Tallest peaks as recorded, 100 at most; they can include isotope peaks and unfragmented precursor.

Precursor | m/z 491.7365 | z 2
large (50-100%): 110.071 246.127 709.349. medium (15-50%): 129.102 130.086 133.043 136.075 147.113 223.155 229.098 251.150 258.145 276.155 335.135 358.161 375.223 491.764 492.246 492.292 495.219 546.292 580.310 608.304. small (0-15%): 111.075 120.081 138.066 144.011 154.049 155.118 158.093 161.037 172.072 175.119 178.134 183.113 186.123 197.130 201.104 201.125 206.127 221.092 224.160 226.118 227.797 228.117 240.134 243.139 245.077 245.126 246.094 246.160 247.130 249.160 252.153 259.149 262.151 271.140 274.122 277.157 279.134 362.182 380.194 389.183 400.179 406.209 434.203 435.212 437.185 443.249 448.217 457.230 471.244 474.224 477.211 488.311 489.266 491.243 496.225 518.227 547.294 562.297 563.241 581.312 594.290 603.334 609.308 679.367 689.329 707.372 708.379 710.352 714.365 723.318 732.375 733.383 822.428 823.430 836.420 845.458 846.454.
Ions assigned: [(147.113, "y1"), (276.155, "y2"), (375.223, "y3"), (489.266, "y4"), (546.292, "y5"), (709.349, "y6"), (822.428, "y7"), (274.122, "b2"), (437.185, "b3"), (129.102, "y1-H2O"), (130.086, "y1-NH3"), (258.145, "y2-H2O"), (133.043, "a1"), (246.127, "a2"), (271.140, "internal-GNV"), (335.135, "internal-YGN"), (400.179, "internal-GNVE"), (434.203, "internal-YGNV"), (448.217, "internal-LYGN"), (136.075, "imm Y"), (247.130, "a2 13C"), (259.149, "y2-H2O 13C"), (277.157, "y2 13C"), (547.294, "y5 13C"), (710.352, "y6 13C"), (823.430, "y7 13C")]
Candidates:
1. C(+57.02)LYGNVEK [0.99]
Calculated monoisotopic mass: 981.4590 Da
Intensity explained: 43%
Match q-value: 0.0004
Organism: Mus musculus
Neutral mass: 981.458 Da
Termini: one end was not made by the enzyme
Order taken from the database: none

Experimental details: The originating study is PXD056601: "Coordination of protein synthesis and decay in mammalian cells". Species sampled: Mus musculus. The peptides result from digestion with trypsin. The mass spectrometer used was Orbitrap Exploris 480, with HCD as the fragmentation method.